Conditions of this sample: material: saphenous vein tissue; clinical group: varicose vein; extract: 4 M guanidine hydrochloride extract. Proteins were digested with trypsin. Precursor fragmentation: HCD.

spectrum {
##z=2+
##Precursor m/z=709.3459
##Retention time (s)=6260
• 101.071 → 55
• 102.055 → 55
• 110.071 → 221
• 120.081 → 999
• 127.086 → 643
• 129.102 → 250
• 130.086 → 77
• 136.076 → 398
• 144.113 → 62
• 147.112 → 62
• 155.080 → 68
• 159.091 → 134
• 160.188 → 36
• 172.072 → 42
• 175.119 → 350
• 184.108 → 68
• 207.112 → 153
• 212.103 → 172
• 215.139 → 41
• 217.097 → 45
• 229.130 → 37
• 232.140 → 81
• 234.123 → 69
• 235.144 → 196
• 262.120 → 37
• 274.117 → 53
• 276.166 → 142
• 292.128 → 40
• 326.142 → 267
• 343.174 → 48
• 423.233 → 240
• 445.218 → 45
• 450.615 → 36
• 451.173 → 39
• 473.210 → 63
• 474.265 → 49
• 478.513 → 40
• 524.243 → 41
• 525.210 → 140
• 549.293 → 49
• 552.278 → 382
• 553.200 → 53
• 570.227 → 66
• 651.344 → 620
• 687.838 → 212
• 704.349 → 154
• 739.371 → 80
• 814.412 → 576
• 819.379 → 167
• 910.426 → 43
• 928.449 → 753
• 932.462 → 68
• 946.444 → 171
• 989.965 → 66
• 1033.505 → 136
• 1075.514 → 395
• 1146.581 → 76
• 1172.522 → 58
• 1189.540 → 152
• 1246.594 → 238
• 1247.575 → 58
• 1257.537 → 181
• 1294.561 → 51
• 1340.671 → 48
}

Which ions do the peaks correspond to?
102.055,immonium E
120.081,immonium F
136.076,immonium Y
144.113,a1
172.072,internal GN
175.119,y1
212.103,b2-NH3
229.130,b2
234.123,internal NF-CO
262.120,internal NF
276.166,y2
326.142,b3-NH3
343.174,b3
423.233,y3
473.210,b4-NH3
552.278,y4
651.344,y5
814.412,y6
910.426,y7-H2O
928.449,y7
1075.514,y8
1172.522,y9-NH3
1246.594,y10

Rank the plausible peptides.
[Carbamyl]-KGNFNYVEFTR
Reliability: 99%

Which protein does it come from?
Myosin regulatory light polypeptide 9 (MYL9, P24844), residues 151 to 161.

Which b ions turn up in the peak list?
b2 and b3.